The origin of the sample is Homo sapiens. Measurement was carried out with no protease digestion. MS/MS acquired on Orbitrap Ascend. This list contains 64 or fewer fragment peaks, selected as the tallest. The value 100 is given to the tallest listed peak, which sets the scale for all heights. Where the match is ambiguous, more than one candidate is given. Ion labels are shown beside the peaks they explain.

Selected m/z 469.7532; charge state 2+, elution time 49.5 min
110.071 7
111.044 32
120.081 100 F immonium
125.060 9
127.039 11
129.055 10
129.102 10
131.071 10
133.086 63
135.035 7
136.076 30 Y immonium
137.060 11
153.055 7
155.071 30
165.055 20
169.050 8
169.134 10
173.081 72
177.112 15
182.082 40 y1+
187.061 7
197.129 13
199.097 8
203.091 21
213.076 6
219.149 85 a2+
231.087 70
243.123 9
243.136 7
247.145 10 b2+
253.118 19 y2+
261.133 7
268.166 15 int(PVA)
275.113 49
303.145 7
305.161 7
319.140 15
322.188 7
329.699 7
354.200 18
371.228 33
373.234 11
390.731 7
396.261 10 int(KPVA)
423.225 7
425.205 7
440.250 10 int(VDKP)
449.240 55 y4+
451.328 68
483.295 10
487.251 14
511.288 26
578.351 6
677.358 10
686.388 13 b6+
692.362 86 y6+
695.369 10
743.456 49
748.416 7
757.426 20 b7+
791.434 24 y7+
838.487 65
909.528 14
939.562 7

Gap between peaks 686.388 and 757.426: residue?
The difference is 71.038, which corresponds to alanine (A), residue mass 71.037.

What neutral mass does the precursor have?
It is 937.492 Da, since (m/z − 1.00728) × 2 gives that value.

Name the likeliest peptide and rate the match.
FVDKPVAY (confidence 99%)

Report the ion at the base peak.
m/z 120.081: F immonium, the immonium ion of phenylalanine.

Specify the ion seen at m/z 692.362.
m/z 692.362: y6+, the last 6 residues (DKPVAY), charge 1+.